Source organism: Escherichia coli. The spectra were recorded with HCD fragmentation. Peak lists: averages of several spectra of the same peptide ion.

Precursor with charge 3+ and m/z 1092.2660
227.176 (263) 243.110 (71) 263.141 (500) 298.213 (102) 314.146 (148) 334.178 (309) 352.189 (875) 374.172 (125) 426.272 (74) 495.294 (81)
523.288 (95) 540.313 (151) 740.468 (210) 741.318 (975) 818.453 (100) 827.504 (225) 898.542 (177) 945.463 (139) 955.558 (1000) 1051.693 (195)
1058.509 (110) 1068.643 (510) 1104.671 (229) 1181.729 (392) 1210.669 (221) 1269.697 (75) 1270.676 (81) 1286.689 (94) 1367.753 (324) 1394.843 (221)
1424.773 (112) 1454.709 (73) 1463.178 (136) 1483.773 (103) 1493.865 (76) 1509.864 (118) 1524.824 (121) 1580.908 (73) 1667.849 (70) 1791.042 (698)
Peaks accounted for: 740.468 [y6], 827.504 [y7], 898.542 [y8], 955.558 [y9], 1068.643 [y10], 1181.729 [y11], 1394.843 [y14], 1509.864 [y15], 1580.908 [y16], 1791.042 [y18], 1269.697 [y24^2+], 1367.753 [y26^2+], 1524.824 [y29^2+], 227.176 [b2], 298.213 [b3], 426.272 [b4], 523.288 [b5-18]
Best hit: LIAQN(deam)PVSYNFHVPLADGGVLLGASPELLLR
Match confidence: 0.60
Other candidates: LIAQNPVSYN(deam)FHVPLADGGVLLGASPELLLR, 0.40
The fragments leave the site open.
Protein: Isochorismate synthase EntC (entC, P0AEJ2)
Residues: 171-201
Species: Escherichia coli